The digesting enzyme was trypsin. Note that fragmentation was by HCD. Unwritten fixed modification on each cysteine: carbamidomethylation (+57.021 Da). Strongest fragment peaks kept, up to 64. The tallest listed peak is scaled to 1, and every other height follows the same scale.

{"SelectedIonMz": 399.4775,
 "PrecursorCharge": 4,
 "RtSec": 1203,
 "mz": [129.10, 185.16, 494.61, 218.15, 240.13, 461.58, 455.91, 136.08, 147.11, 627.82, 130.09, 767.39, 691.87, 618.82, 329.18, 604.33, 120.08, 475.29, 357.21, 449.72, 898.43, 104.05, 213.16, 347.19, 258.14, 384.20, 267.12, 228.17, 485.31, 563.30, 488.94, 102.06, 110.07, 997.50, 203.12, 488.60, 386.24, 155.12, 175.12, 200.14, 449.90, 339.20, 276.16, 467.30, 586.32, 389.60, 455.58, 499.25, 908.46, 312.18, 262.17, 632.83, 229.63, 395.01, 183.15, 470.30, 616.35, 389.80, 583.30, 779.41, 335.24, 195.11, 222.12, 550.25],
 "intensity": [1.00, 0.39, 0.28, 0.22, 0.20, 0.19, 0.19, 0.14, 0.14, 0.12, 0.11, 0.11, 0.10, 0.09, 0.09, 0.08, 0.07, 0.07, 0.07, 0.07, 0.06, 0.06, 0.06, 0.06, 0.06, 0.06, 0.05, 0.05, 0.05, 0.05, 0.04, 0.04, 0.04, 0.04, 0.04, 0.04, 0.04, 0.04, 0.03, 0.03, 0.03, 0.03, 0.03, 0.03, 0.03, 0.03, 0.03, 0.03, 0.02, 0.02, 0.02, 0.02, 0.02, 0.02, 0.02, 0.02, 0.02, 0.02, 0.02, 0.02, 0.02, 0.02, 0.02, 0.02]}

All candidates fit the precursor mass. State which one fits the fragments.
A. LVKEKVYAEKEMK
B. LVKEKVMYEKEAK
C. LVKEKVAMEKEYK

Candidate B. Matching b and y ions: 13 for A, 18 for B and 13 for C.

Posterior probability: 99%
Annotation: y1-H2O at 129.10; a2 at 185.16; y12^3 at 494.61; y2 at 218.15; int KE-H2O at 240.13; y11^3 at 461.58; immonium Y at 136.08; y1 at 147.11; y10^2 at 627.82; y1-NH3 at 130.09; y6 at 767.39; y11^2 at 691.87; y10-H2O^2 at 618.82; y3-H2O at 329.18; y5 at 604.33; y4 at 475.29; int VKE at 357.21; y7^2 at 449.72; y7 at 898.43; immonium M at 104.05; b2 at 213.16; y3 at 347.19; int KE at 258.14; y6^2 at 384.20; int VK at 228.17; int VKEK at 485.31; y9^2 at 563.30; immonium E at 102.06; y8 at 997.50; int KEK at 386.24; y2-H2O at 200.14; int VKE-H2O at 339.20; y5-H2O at 586.32; y8^2 at 499.25; y4-NH3^2 at 229.63; b4 at 470.30; int YEKE at 550.25